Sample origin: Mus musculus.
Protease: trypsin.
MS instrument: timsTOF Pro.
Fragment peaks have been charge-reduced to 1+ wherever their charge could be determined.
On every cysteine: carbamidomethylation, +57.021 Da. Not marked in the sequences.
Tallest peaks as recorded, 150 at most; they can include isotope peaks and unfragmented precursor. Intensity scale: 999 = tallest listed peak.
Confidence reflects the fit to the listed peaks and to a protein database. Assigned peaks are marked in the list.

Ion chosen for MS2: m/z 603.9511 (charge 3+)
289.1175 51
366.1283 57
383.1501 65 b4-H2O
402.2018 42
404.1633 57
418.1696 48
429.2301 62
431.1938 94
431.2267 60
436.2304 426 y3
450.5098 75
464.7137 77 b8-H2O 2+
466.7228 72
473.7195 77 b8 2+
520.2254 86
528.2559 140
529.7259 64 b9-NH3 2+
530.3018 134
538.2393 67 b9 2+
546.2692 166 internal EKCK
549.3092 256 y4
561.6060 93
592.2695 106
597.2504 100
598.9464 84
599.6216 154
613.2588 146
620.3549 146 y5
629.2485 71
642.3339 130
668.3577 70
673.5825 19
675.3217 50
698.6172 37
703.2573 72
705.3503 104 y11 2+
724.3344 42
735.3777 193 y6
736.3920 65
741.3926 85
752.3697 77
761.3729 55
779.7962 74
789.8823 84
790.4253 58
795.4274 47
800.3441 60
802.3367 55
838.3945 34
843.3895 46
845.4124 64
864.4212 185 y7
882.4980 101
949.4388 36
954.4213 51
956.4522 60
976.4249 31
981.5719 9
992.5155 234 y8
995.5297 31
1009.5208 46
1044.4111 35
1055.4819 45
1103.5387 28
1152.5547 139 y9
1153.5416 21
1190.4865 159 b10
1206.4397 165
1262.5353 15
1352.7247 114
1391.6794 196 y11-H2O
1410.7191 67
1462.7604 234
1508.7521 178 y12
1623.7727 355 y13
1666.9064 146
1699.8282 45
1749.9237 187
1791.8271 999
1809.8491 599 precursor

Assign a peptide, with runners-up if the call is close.
* EGDVEKCKEDAIFNR, probability 0.99

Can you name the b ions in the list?
b8, b9 and b10.

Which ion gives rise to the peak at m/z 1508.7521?
m/z 1508.7521 = y12; the last 12 residues (VEKCKEDAIFNR), charge 1+.

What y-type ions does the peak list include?
y3, y4, y5, y6, y7, y8, y9, y11, y12 and y13.

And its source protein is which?
Sulfotransferase 1E1 (Sult1e1, P49891), residues 64 to 78.